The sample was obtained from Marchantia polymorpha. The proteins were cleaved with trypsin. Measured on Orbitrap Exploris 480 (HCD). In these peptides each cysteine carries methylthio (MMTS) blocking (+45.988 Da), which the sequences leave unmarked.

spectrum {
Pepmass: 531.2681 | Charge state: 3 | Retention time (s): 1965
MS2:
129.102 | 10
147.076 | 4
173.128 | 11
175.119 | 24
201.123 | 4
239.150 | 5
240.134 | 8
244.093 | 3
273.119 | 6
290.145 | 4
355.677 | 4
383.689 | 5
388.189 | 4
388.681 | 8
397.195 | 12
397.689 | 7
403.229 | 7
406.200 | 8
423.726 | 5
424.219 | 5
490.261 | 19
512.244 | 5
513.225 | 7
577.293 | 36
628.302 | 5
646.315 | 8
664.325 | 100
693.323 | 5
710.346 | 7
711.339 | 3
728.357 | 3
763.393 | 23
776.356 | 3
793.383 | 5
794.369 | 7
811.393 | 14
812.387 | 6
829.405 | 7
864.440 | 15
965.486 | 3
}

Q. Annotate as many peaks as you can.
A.
664.325	y6
577.293	y5
175.119	y1
763.393	y7
490.261	y4
864.440	y8
811.393	b8-18
173.128	TV-28 internal
406.200	b8-18^2
240.134	b2-17
646.315	y6-18
829.405	b8
710.346	b7-18
403.229	y3
513.225	b5-17
273.119	y2-17
239.150	b2-18
512.244	b5-18
201.123	TV internal
290.145	y2
355.677	b7-18^2
965.486	y9
728.357	b7

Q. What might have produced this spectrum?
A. QKGESPTTVSSSIDR
Confidence in the match: 99%

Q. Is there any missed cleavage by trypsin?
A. 1 missed: after K2.

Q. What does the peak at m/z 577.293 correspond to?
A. m/z: 577.293 | Ion: y5 | Description: the last 5 residues (SSIDR), charge 1+

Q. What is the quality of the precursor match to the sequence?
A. The m/z calculates to 531.2689, so the error is -1.5 ppm.